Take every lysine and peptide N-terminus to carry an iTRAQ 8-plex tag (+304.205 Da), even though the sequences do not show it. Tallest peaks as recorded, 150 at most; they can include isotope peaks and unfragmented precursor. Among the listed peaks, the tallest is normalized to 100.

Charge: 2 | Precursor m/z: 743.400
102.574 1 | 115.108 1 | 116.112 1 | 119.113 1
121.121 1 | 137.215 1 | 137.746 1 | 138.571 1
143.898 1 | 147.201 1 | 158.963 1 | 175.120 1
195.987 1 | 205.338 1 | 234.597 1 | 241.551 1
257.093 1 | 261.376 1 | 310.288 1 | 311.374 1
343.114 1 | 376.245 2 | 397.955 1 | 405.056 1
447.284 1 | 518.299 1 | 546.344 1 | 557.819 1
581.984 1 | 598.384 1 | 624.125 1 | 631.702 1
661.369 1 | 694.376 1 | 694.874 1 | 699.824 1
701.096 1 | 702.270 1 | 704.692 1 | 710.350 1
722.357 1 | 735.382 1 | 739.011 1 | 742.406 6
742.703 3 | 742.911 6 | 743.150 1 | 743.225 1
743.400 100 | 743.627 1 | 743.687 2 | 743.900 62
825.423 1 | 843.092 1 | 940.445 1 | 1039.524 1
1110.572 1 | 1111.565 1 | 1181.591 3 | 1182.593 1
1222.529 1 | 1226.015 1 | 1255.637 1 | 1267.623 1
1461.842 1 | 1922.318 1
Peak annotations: 743.400 = parent 2+; 743.900 = parent 2+ isotope; 376.245 = b_1; 825.423 = y_7; 1110.572 = y_10; 661.369 = b_4; 1039.524 = y_9; 447.284 = b_2; 175.120 = y_1; 940.445 = y_8; 119.113 = reporter; 121.121 = reporter; 518.299 = y_4; 546.344 = b_3; 116.112 = reporter; 115.108 = reporter
Suggested sequence: AAVDSGYPFVR
Match confidence: confident, 99%
Modifications: only the fixed ones
Calculated monoisotopic mass: 1484.7930 Da
Intensity explained: 81%
Backbone bonds with an ion: 6 of 10
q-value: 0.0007
Observed mass: 1484.785 Da

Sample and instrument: The sample analysed here came from Phaeodactylum tricornutum. Sample conditions: material: cells. The digesting enzyme was trypsin. Note that the instrument was LTQ Orbitrap Velos.